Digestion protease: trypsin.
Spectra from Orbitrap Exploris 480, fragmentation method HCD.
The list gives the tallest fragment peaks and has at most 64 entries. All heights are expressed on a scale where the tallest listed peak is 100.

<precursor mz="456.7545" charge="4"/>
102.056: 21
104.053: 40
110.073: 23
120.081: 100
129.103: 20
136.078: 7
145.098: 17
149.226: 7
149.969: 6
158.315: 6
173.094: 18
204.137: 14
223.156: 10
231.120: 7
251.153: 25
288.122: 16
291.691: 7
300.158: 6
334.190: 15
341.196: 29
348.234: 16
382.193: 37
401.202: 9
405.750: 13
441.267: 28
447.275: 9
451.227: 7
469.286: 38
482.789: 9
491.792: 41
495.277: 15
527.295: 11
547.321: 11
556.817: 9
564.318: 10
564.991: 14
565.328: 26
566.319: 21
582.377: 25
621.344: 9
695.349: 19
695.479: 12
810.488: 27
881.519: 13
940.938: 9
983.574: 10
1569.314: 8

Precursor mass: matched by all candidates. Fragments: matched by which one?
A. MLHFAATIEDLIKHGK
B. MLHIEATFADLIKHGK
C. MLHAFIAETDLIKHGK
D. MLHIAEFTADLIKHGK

D, sequence MLHIAEFTADLIKHGK. Count the b and y ions that match: 12 for A, 16 for B, 12 for C and 18 for D.

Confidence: 99%
Assigned peaks:
204.137,y(2)
341.196,y(3)
469.286,y(4)
582.377,y(5)
291.691,y(5)^2
348.234,y(6)^2
810.488,y(7)
405.750,y(7)^2
881.519,y(8)
441.267,y(8)^2
491.792,y(9)^2
565.328,y(10)^2
527.295,y(14)^3
564.991,y(15)^3
382.193,b(3)
495.277,b(4)
566.319,b(5)
695.349,b(6)
129.103,y(1)-H2O
482.789,y(9)-H2O^2
556.817,y(10)-NH3^2
621.344,y(11)-NH3^2
145.098,internal-TA-CO
173.094,internal-TA
223.156,internal-LH-CO
251.153,internal-LH
288.122,internal-TAD
300.158,internal-ADL
102.056,immonium E
104.053,immonium M
110.073,immonium H
120.081,immonium F